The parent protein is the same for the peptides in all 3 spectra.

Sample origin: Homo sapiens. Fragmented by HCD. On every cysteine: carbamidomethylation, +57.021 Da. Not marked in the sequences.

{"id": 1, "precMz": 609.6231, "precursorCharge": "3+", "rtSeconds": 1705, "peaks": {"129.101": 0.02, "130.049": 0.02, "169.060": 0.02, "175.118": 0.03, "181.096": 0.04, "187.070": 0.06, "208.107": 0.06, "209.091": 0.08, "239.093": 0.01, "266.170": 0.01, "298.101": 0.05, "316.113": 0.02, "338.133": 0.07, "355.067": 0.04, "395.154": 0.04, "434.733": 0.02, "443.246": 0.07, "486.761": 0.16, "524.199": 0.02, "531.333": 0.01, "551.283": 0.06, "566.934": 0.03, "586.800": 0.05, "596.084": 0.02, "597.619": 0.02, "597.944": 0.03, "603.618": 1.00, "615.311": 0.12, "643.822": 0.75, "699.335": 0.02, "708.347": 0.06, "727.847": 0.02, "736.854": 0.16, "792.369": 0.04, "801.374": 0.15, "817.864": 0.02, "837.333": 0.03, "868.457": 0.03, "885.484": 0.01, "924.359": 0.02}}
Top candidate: QPEGEGGAESPGAESLRVG
P(correct): 0.99
Other candidates: none close
Fragment matches: 169.060 is int(EG-H2O), 187.070 is int(EG), 208.107 is b2-H2O, 209.091 is b2-NH3, 266.170 is y5++, 316.113 is int(EGE), 338.133 is b3-NH3, 395.154 is b4-NH3, 434.733 is y9-NH3++, 443.246 is y9++, 486.761 is y10++, 524.199 is b5-NH3, 531.333 is y5, 551.283 is y11++, 566.934 is y18+++, 586.800 is y12++, 603.618 is precursor-H2O+++, 615.311 is y13++, 643.822 is y14++, 699.335 is y15-H2O++, 708.347 is y15++, 727.847 is y16-H2O++, 736.854 is y16++, 792.369 is y17-H2O++, 801.374 is y17++, 817.864 is b17-H2O++, 837.333 is b9-H2O, 868.457 is y9-NH3, 885.484 is y9, 924.359 is b10-H2O

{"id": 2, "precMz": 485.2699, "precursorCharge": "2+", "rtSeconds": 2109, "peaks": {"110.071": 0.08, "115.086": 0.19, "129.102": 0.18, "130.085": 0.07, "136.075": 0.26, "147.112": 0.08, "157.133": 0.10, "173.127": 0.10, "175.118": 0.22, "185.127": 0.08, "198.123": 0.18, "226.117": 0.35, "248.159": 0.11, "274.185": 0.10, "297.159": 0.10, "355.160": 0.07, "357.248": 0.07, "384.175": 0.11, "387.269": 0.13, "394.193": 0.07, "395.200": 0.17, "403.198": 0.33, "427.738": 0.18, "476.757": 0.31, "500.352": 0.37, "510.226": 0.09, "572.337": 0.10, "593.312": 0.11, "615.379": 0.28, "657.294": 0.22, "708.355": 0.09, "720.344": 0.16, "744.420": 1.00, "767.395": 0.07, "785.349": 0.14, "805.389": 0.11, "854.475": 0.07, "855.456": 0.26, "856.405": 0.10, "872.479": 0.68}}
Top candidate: PQEDLIVR
P(correct): 0.99
Other candidates: none close
Fragment matches: 175.118 is y1, 198.123 is a2, 226.117 is b2, 274.185 is y2, 355.160 is b3, 387.269 is y3, 427.738 is y7-H2O++, 476.757 is precursor-NH3++, 500.352 is y4, 615.379 is y5, 744.420 is y6, 854.475 is y7-H2O, 855.456 is y7-NH3, 872.479 is y7

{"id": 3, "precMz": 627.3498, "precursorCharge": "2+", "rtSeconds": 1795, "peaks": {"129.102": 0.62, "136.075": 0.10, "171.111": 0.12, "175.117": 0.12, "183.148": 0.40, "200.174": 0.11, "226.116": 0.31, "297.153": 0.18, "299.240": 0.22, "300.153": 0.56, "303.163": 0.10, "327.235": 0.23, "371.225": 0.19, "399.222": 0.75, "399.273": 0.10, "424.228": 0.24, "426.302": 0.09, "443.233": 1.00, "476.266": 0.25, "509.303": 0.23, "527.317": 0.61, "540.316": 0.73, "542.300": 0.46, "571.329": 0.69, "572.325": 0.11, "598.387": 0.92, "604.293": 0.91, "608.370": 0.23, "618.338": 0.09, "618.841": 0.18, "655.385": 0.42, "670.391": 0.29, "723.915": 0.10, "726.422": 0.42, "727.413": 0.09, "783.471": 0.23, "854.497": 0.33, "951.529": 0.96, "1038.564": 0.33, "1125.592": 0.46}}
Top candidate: KSSPQALVPNGR
P(correct): 0.99
Other candidates: none close
Fragment matches: 175.117 is y1, 297.153 is int(PQA), 303.163 is b3, 443.233 is y4, 476.266 is y9++, 509.303 is int(PQALV), 542.300 is y5, 618.338 is precursor-H2O++, 618.841 is precursor-NH3++, 655.385 is y6, 726.422 is y7, 951.529 is y9, 1038.564 is y10, 1125.592 is y11

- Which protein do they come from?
  Transmembrane protein 79 (TMEM79, Q9BSE2).

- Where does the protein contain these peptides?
  KSSPQALVPNGR (20-31), QPEGEGGAESPGAESLRVG (32-50), PQEDLIVR (141-148).

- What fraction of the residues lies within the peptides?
  In residues: 39 of 394, or 10%.